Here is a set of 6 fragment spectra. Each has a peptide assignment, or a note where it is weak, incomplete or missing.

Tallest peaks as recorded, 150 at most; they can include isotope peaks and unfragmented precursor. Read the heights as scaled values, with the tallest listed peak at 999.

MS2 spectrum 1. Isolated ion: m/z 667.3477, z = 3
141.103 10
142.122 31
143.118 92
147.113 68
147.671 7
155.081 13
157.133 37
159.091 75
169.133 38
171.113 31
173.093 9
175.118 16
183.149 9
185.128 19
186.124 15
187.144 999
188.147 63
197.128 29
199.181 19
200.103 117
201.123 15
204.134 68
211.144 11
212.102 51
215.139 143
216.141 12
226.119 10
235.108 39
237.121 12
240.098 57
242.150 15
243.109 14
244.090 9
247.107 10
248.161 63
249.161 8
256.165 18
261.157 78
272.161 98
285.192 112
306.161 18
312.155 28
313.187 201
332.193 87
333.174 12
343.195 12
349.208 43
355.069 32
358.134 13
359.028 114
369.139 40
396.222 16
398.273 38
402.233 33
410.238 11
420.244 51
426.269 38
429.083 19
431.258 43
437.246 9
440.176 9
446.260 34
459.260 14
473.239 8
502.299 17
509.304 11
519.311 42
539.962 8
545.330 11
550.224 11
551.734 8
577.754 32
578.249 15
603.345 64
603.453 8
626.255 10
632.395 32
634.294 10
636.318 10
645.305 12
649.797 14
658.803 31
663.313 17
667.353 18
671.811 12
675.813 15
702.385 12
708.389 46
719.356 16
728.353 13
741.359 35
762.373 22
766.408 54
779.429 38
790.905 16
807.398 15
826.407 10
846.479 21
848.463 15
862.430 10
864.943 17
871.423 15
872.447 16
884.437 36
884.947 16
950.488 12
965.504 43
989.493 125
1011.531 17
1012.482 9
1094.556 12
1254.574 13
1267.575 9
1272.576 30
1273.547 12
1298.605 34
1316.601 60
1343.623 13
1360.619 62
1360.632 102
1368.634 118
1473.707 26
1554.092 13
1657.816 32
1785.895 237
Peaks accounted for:
mz,ion
143.118,LG-CO internal
147.113,y1
155.081,AT-H2O internal
157.133,AI-CO internal
171.113,LG internal
173.093,AT internal
183.149,IP-CO internal
185.128,AI internal
187.144,a2
188.147,a2 13C
197.128,b2-H2O
200.103,GAA internal
211.144,IP internal
215.139,b2
216.141,b2 13C
242.150,LGA internal
248.161,y2
249.161,y2 13C
256.165,AAI internal
272.161,b3
313.187,LGAA internal
343.195,b4
349.208,y3
396.222,b5-H2O
402.233,y4-H2O
420.244,y4
509.304,b6-H2O
519.311,y5
632.395,y6
671.811,y12-H2O++
728.353,y13-H2O++
848.463,y8
864.943,y16++
884.437,y17-H2O++
989.493,b10
1011.531,y9
1343.623,y12-NH3
1360.632,y12
1368.634,b13
1473.707,y13
1657.816,y15
1785.895,y17
Suggested sequence: TLGAAIIPVDYTDIVATTK, carrying a calcium ion in place of two protons (+37.947 Da) at an undetermined site
ID confidence: high, 90%
Observed mass: 1999.021 Da

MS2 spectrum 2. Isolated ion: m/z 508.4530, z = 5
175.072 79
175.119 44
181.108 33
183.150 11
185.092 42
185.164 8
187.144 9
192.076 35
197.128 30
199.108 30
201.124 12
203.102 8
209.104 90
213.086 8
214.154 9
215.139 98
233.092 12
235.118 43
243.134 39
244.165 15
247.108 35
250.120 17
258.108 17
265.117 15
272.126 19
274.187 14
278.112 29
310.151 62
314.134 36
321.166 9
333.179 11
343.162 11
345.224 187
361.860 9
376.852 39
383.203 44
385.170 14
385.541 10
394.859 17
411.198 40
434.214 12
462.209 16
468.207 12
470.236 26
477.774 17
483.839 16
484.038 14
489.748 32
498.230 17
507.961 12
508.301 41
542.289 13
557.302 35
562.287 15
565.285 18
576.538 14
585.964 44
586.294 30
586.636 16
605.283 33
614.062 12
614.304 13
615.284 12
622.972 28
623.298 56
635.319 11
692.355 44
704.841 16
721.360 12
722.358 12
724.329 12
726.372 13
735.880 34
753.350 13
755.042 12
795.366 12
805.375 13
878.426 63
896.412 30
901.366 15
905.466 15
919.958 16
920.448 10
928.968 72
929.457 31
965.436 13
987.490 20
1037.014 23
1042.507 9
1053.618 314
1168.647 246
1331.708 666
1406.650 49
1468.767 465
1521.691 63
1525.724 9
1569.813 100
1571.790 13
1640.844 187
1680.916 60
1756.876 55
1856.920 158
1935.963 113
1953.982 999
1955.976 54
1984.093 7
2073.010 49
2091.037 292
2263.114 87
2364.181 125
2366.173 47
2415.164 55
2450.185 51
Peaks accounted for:
mz,ion
175.072,b2
175.119,y1
181.108,AH-CO internal
185.092,PD-CO internal
199.108,PT internal
203.102,TT internal
209.104,AH internal
213.086,PD internal
235.118,HP internal
258.108,b3-H2O
310.151,TAH internal
314.134,PTD internal
343.162,DVQ internal
345.224,y3
385.170,PTDA internal
411.198,TTAH internal
477.774,y8++
557.302,y5
585.964,y15+++
586.294,y15+++ 13C
721.360,y19+++
726.372,y12-NH3++
755.042,y20+++
919.958,y16-H2O++
920.448,y16-NH3++
928.968,y16++
1037.014,y18-H2O++
1053.618,y9
1168.647,y10
1331.708,y11
1468.767,y12
1569.813,y13
1640.844,y14
1856.920,y16
1935.963,y17-H2O
1953.982,y17
2073.010,y18-H2O
2091.037,y18
2263.114,y20
2364.181,y21
Suggested sequence: SSTTAHPTDATHYDVQLRPDGLR
ID confidence: very high, 99%
Modifications: none | Error: +1.1 ppm | Bonds covered: 17 of 22 | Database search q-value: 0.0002 | Observed mass: 2537.229 Da | Termini: one end was not made by the enzyme

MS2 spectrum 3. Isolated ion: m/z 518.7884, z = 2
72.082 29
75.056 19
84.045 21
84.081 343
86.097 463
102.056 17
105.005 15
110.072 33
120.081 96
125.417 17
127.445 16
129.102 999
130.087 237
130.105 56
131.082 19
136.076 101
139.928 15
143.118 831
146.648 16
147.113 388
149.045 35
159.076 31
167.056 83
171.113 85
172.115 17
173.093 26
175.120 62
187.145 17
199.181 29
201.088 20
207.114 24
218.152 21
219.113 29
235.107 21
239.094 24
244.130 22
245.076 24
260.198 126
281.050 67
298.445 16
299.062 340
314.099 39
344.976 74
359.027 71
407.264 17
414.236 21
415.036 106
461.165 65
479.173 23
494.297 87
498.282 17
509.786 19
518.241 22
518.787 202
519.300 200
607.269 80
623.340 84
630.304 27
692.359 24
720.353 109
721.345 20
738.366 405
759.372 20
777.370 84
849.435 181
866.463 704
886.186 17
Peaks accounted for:
mz,ion
84.045,immonium E-H2O
84.081,immonium K-NH3
86.097,immonium L/I
102.056,immonium E
120.081,immonium F
129.102,y1-H2O
130.087,y1-NH3
130.105,y1-H2O 13C
143.118,a2
147.113,y1
171.113,b2
172.115,b2 13C
207.114,SF-CO internal
235.107,SF internal
244.130,KD internal
245.076,DE internal
260.198,y2
407.264,y3
414.236,b4
479.173,DESF internal
494.297,y4
509.786,precursor-H2O++
518.787,precursor++
623.340,y5
630.304,b6
720.353,y6-H2O
721.345,y6-NH3
738.366,y6
759.372,b7-H2O
777.370,b7
849.435,y7-NH3
866.463,y7
Suggested sequence: GIKDESFIK
ID confidence: very high, 99%
Modifications: none | Error: +2.1 ppm | Bonds covered: 7 of 8 | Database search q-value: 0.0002 | Observed mass: 1035.562 Da | Termini: one end was not made by the enzyme

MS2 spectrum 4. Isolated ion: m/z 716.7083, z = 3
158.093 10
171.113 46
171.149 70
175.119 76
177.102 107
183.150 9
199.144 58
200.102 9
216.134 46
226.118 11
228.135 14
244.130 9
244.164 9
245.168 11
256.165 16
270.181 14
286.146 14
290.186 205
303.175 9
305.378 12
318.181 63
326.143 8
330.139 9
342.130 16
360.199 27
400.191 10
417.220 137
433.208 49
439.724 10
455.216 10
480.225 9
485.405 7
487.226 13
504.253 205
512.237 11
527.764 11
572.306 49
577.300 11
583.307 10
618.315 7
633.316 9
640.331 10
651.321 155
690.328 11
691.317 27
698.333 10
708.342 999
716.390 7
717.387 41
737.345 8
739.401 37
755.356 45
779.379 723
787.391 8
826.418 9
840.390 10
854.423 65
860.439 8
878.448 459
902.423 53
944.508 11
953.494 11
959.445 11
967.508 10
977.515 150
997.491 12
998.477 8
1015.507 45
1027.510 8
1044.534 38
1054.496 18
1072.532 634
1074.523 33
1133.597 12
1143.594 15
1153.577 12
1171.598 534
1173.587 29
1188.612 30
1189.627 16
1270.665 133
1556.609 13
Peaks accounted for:
mz,ion
158.093,y1-NH3
171.113,IG internal
171.149,VV-CO internal
175.119,y1
177.102,a1
199.144,VV internal
216.134,DK-CO internal
228.135,VAG internal
244.130,DK internal
256.165,GVV internal
270.181,IGV internal
290.186,a2
303.175,y2
318.181,b2
330.139,SGGQ internal
342.130,PED internal
360.199,y3
400.191,y4-NH3
417.220,y4
433.208,b3
439.724,y9++
455.216,PEDI internal
487.226,y5-NH3
504.253,y5
512.237,PEDIG internal
527.764,b9-H2O++
577.300,b10-H2O++
633.316,y6-H2O
651.321,y6
690.328,y7-H2O
691.317,y7-NH3
708.342,y7
779.379,y8
787.391,b6
860.439,y9-H2O
878.448,y9
902.423,b7
977.515,y10
997.491,b8-H2O
998.477,b8-NH3
1015.507,b8
1044.534,a9
1072.532,b9
1133.597,y12
1171.598,b10
1270.665,b11
Suggested sequence: (cam)-FLDKPEDIGVVVAGFSGGQR
ID confidence: moderate, 70%
Observed mass: 2147.103 Da

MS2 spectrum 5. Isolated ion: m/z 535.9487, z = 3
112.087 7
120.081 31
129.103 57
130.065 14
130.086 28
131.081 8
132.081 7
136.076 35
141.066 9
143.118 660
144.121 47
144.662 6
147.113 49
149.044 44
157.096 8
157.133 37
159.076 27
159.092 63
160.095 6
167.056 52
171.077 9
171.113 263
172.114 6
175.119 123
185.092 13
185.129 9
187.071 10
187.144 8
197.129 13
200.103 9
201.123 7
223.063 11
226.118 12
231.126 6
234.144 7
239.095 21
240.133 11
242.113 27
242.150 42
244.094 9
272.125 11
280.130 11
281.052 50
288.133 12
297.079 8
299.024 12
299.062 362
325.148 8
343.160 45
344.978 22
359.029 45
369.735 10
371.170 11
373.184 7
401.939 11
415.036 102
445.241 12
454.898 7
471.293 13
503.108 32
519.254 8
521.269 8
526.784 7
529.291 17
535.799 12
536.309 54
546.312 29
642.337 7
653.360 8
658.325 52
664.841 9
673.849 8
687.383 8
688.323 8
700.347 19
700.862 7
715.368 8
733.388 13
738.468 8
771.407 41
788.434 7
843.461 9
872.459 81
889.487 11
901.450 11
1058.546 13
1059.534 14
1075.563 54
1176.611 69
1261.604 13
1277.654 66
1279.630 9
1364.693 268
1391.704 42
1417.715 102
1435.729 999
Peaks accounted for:
mz,ion
112.087,immonium R-NH3
131.081,AS-CO internal
141.066,AS-H2O internal
143.118,a2
144.121,a2 13C
159.076,AS internal
159.092,immonium W
160.095,immonium W 13C
171.113,b2
172.114,b2 13C
175.119,y1
242.150,b3
244.094,EN internal
288.133,TW internal
445.241,y7++
546.312,y4
658.325,y5-NH3
673.849,y11-H2O++
771.407,y6-NH3
788.434,y6
872.459,y7-NH3
889.487,y7
1058.546,y8-NH3
1075.563,y8
1176.611,y9
1277.654,y10
1364.693,y11
1417.715,y12-H2O
1435.729,y12
Suggested sequence: AVASTTWTIENTRR
ID confidence: very high, 99%
Modifications: none | Error: -1.7 ppm | Bonds covered: 9 of 13 | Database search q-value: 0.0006 | Observed mass: 1604.824 Da | Termini: one end was not made by the enzyme

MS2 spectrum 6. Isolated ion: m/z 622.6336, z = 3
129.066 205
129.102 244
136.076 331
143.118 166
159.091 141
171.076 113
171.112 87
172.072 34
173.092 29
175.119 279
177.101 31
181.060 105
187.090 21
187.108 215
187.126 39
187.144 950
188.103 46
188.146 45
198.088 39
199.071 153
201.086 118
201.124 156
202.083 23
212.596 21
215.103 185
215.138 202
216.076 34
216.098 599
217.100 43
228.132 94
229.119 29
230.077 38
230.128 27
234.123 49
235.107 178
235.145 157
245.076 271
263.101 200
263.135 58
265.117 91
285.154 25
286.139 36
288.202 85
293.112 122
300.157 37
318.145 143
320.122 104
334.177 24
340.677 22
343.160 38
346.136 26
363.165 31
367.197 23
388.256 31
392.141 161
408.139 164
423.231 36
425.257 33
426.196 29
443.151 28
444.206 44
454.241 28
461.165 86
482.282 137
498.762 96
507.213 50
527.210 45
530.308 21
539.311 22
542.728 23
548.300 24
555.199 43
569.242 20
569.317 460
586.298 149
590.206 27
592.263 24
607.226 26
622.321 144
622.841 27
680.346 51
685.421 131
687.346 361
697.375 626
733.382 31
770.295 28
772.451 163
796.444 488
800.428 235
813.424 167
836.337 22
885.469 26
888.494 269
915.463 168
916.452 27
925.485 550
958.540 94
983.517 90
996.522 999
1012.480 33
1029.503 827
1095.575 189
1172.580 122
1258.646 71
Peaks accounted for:
mz,ion
136.076,immonium Y
175.119,y1
188.103,a2
198.088,b2-H2O
199.071,b2-NH3
216.098,b2
217.100,b2 13C
288.202,y2
300.157,VAE internal
334.177,YVA internal
340.677,y6-NH3++
346.136,b3-NH3
363.165,b3
408.139,DEY internal
425.257,y3
444.206,EVQS internal
454.241,y8-H2O++
461.165,b4-NH3
482.282,y4
498.762,y9++
548.300,y10++
569.317,y5
590.206,b5-NH3
607.226,b5
680.346,y6-NH3
697.375,y6
770.295,b6
796.444,y7
925.485,y8
996.522,y9
1095.575,y10
1258.646,y11
Suggested sequence: TNFDEYVAEVQSGHLR at M+1
ID confidence: very high, 99%
Modifications: none | Bonds covered: 13 of 15 | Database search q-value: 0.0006 | Observed mass: 1864.879 Da (M+1 peak)

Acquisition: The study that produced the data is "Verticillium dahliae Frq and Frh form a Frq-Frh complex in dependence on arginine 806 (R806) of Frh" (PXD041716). Sampled organism(s): Verticillium dahliae JR2. The proteins had been digested by trypsin. Instrument = Q Exactive HF. The software merged each recognised isotope cluster into one peak at charge 1.